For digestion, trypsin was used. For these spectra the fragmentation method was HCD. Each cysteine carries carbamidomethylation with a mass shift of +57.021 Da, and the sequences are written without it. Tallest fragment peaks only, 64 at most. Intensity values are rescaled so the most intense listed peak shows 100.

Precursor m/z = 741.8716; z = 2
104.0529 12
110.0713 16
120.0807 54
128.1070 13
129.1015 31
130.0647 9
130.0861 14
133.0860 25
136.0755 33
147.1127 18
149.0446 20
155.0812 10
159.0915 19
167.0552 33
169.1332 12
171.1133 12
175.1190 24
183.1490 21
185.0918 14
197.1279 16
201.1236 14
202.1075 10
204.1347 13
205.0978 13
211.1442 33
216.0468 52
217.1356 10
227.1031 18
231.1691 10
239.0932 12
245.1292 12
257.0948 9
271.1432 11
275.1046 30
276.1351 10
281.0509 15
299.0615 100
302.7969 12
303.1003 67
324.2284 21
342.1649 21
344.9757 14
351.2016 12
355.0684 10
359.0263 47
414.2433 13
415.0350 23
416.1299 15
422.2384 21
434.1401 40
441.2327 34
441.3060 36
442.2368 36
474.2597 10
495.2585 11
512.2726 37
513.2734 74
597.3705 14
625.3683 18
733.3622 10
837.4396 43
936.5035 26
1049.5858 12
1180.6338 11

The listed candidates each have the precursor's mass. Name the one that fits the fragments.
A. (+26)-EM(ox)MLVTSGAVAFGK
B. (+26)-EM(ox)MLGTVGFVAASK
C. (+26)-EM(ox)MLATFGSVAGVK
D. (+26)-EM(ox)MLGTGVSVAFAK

Which one? A, (+26)-EM(ox)MLVTSGAVAFGK. Matched ions (b and y): 10 for A, 6 for B, 6 for C and 6 for D.

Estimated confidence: fairly confident
Peak labels: 104.0529: immonium M | 120.0807: immonium F | 129.1015: y1-H2O | 130.0861: y1-NH3 | 147.1127: y1 | 204.1347: y2 | 275.1046: a2 | 276.1351: internal AFG | 303.1003: b2 | 351.2016: y3 | 416.1299: b3-H2O | 422.2384: y4 | 434.1401: b3 | 733.3622: p-NH3²⁺ | 837.4396: y9 | 936.5035: y10 | 1049.5858: y11 | 1180.6338: y12